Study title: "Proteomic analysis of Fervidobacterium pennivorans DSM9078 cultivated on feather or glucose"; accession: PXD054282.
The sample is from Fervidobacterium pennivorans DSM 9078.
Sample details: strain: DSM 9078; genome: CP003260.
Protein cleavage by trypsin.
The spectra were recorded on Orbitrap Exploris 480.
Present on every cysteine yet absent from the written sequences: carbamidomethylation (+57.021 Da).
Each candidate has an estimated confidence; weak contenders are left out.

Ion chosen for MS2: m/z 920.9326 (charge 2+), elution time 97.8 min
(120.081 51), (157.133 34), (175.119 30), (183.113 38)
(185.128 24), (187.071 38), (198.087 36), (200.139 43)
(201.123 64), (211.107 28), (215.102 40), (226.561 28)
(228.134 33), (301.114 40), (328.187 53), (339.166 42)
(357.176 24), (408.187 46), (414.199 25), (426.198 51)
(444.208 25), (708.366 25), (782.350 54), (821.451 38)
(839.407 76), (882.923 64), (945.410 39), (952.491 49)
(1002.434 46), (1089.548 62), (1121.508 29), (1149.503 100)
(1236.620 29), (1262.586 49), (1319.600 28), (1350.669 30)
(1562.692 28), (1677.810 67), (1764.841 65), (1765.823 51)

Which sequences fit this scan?
1) AIEMAHEYGFLGENIF [99%]

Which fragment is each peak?
1149.503 b(10); 782.350 b(7); 120.081 imm(F); 1262.586 b(11); 1002.434 b(9); 339.166 int(ENI-H2O); 301.114 int(GEN); 945.410 b(8); 157.133 a(2); 1121.508 a(10); 1319.600 b(12); 1562.692 b(14); 414.199 int(LGEN); 357.176 int(ENI); 185.128 b(2)

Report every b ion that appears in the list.
b2, b7, b8, b9, b10, b11, b12 and b14.